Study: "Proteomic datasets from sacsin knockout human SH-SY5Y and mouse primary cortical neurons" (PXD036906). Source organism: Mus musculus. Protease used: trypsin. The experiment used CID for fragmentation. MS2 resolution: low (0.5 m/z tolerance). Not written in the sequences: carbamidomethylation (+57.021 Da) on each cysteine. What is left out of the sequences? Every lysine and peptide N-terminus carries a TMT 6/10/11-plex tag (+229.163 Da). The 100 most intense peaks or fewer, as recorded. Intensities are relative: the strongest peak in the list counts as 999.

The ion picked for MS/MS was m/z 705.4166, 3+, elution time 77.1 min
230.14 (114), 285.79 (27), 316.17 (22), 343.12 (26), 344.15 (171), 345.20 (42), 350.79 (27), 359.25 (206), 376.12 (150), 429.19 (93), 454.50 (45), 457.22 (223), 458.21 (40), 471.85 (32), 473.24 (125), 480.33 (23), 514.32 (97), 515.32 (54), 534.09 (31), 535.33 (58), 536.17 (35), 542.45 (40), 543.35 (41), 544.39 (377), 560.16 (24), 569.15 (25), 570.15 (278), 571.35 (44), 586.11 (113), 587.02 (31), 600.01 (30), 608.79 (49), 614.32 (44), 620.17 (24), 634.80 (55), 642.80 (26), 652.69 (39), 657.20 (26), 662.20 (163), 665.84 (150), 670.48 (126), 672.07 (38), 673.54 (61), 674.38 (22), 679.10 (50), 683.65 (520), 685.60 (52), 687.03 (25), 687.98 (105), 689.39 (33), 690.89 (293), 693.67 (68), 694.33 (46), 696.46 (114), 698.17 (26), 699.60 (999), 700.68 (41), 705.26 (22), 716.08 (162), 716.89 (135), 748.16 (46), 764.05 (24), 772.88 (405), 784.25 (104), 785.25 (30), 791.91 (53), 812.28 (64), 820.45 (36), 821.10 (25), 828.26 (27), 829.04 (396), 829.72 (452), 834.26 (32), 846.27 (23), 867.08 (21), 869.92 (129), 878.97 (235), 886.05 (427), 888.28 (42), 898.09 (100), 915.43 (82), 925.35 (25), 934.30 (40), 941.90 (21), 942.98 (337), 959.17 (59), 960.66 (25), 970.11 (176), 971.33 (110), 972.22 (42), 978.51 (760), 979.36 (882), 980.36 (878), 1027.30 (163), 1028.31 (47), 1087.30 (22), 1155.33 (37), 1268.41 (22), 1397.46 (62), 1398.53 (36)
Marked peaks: 316.17 a1, 344.15 b1, 359.25 y4++ or y1-NH3, 376.12 y1, 429.19 a2, 457.22 b2, 458.21 b2 isotope, 514.32 b7++ or y2-H2O, 544.39 y7++, 570.15 b3, 571.35 b3 isotope, 608.79 y8++, 634.80 b9++, 665.84 y9++, 683.65 b4, 716.08 y10++, 772.88 y11++, 784.25 b5, 785.25 b5 isotope, 791.91 b12++, 829.72 y12++, 846.27 y5, 869.92 b13++, 886.05 y13++, 1027.30 b7, 1028.31 b7 isotope
Best match: NILLTNEQLENARK 0.99
Modifications: only the fixed ones
Chemical formula: C86[13C]8H162N24[15N]2O28
Calculated mass: 2113.2261 Da
Backbone bonds with an ion: 10 of 13
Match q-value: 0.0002
Protein: Sideroflexin-1 (Sfxn1, Q99JR1)
Position in protein: 36-49
Neutral mass: 2113.228 Da
Residues whose order the peaks leave open: Q8-L9, E10-A12